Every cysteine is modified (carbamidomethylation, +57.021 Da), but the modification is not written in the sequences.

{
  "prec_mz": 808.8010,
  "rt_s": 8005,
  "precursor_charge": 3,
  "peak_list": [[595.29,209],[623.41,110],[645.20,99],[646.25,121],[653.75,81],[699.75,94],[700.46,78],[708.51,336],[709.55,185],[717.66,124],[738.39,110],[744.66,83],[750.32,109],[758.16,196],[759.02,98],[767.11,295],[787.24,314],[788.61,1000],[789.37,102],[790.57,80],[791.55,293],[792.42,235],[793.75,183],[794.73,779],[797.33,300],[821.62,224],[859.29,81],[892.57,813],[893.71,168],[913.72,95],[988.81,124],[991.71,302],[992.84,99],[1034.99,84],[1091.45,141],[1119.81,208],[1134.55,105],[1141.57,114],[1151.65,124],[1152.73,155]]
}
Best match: QDLNKPLPVEK(carb)QVAILYALTK
Estimated probability: 80%
Not ruled out: (carb)-QDLNKPLPVEKQVAILYALTK (confidence 5%)
The peaks do not settle the modification site.
Source protein: ATP synthase subunit alpha (atpA, P37808)
Location: 422-442
Precursor neutral mass: 2423.381 Da
Peak assignments, assuming the first: 595.29 (y5), 653.75 (b11++), 708.51 (y6), 709.55 (y6 M+1), 717.66 (b12++), 758.16 (b13-H2O++), 767.11 (b13++), 791.55 (b7-H2O), 821.62 (y7), 859.29 (b15++), 892.57 (y8), 893.71 (y8 M+1), 913.72 (y16++), 991.71 (y9), 992.84 (y9 M+1), 1034.99 (y18++), 1091.45 (y19++), 1119.81 (y10)

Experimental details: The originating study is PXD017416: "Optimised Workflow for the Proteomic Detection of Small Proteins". organism=Bacillus subtilis subsp. subtilis str. 168. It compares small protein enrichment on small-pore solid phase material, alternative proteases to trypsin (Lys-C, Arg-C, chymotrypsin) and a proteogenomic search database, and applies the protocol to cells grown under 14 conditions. Sample details: strain: 168 trp+; material: cells; extract: Lys-C digest; method: LTQ Orbitrap Elite, CID. The protein sample was treated with trypsin for digestion. The technique used to fragment the peptides was CID. Low-resolution MS/MS; allow 0.5 m/z on fragment masses.